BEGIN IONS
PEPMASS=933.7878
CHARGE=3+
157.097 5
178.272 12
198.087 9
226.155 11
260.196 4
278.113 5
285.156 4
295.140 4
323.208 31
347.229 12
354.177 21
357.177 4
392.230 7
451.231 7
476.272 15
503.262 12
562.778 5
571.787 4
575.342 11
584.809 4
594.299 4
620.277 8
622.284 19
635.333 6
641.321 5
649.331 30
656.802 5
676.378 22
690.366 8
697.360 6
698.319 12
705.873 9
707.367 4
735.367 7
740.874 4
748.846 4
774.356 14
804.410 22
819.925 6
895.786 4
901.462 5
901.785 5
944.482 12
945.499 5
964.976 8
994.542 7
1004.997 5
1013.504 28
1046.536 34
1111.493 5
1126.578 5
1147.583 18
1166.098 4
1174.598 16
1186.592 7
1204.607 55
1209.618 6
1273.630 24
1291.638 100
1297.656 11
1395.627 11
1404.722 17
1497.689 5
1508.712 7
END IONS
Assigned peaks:
y2 +IK 260.20
y3 +S 347.23
y4 +E 476.27
y5 +V 575.34
y6 +D 690.37
y7 +N 804.41
y9 +IE 1046.54
y10 +T 1147.58
y11 +G 1204.61
y12 +S 1291.64
y13 +I 1404.72
y18++ 964.98
y19++ +P 1013.50
y22++ +PPK 1174.60
b2 +GV 157.10
b3 +Q 285.16
b7 774.36
b13 1395.63
b13++ 698.32
b14 +I 1508.71
y11-H2O 1186.59
y11-NH3++ 594.30
y12-H2O 1273.63
y19-NH3++ 1005.00
y22-NH3++ 1166.10
b4-H3PO4 354.18
b5-H3PO4 451.23
b7-H3PO4 676.38
b12-H3PO4++ 584.81
b13-H3PO4 1297.66
b13-H3PO4++ 649.33
b14-H3PO4++ 705.87
int(PK) 226.16
int(PPK) 323.21
int(NEI) 357.18
int(PPPSNE) 622.28
Putative peptide: GVQS(ph)PPKPPPSNEISGTIENDVESIK, 0.99
Precursor error: +1.4 ppm | Bond coverage: 16 of 25 | Measured neutral mass: 2798.342 Da

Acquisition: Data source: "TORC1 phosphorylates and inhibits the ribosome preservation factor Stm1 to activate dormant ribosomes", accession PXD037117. Organisms in this study: Saccharomyces cerevisiae and Homo sapiens. Experimental condition: extract: phosphopeptides (Fe(III)-IMAC enrichment). The instrument in this experiment was Orbitrap Fusion Lumos.